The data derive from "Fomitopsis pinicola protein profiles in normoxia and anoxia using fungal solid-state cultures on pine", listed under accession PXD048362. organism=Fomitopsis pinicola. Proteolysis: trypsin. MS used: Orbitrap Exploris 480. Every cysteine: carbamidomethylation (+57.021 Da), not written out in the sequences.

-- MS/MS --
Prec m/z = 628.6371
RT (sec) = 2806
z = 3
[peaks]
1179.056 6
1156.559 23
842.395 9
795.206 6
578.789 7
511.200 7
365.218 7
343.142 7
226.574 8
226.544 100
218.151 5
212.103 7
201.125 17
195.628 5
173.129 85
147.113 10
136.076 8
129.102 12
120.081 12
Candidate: SLGGPMNAPHEEAVEFAK
Chance of being right: 0.90
Competing matches: -
Matched intensity: 59% | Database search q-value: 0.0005 | Measured neutral mass: 1882.889 Da
Peak identities: y1 147.113; y2 218.151; y3 365.218; y10 1156.559; y10²⁺ 578.789; y16²⁺ 842.395; b2 201.125; y1-H2O 129.102; a2 173.129; internal GGP 212.103; internal PMN 343.142; immonium F 120.081